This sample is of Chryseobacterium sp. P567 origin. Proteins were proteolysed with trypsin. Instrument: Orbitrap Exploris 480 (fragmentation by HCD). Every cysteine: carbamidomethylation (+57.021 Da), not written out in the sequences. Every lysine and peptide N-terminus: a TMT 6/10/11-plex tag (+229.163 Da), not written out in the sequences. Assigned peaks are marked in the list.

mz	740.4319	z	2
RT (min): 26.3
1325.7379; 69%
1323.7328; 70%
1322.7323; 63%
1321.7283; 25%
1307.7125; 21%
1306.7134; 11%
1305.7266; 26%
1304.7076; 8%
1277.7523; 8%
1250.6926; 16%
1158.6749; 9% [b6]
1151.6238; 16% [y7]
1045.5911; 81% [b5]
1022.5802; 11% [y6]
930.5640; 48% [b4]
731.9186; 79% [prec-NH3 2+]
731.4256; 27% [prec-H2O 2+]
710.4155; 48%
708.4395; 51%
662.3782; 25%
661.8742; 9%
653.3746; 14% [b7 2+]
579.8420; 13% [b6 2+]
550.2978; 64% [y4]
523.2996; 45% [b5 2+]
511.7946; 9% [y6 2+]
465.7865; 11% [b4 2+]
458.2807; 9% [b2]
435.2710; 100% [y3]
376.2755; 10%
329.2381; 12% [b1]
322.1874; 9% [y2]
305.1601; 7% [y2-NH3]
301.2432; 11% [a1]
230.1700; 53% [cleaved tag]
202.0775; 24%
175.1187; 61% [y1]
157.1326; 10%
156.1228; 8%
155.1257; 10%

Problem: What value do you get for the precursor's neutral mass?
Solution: That works out to 1478.849 Da: (m/z − 1.00728) × 2.

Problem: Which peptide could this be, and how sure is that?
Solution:
1. VEKDDIFR (prob. 99%)

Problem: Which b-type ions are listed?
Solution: b1, b2, b4, b5, b6 and b7.

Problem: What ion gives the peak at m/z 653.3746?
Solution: For m/z 653.3746, the assignment is b7 2+: the first 7 residues (VEKDDIF), charge 2+.

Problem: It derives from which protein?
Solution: Isocitrate dehydrogenase [NADP] (EG352_06005, A0AAD1DVL9, Chryseobacterium indologenes), residues 449 to 456 (other genes whose proteins hold it: 2).

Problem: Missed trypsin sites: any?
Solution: Missed cleavage count: 1; located after K3.